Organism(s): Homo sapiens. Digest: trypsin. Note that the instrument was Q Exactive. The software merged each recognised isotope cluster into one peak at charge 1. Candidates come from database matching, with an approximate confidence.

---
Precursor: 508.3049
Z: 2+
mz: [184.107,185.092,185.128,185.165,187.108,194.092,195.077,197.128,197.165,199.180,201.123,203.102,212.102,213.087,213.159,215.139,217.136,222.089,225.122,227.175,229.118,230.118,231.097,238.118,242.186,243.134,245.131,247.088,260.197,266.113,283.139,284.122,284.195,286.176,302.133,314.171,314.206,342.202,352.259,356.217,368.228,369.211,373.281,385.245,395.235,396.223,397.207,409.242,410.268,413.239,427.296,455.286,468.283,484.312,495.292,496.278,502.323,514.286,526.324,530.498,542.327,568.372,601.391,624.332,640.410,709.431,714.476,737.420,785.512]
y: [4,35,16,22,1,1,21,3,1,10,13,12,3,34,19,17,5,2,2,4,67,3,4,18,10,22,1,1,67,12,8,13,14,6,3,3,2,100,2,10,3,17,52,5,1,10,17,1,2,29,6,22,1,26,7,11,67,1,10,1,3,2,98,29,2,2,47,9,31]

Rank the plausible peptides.
#1 Q(+0.98)TALVELLK | probable
#2 QTALVELLK isolated at M+1 | outside chance

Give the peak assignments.
185.13 AL internal
185.17 LV-CO internal
199.18 LL-CO internal
201.12 VE-CO internal
203.10 a2
213.09 b2-H2O
213.16 LV internal
215.14 EL-CO internal
225.12 EL-H2O internal
227.18 LL internal
229.12 VE internal
231.10 b2
242.19 y2-H2O
243.13 EL internal
260.20 y2
284.12 b3-H2O
284.20 ALV internal
286.18 TAL internal
302.13 b3
342.20 LVE internal
356.22 ELL internal
373.28 y3
385.25 TALV internal
397.21 b4-H2O
413.24 ALVE internal
455.29 LVEL internal
484.31 y4-H2O
496.28 b5-H2O
502.32 y4
514.29 b5
601.39 y5
714.48 y6
785.51 y7

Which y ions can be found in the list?
y2, y3, y4, y5, y6 and y7.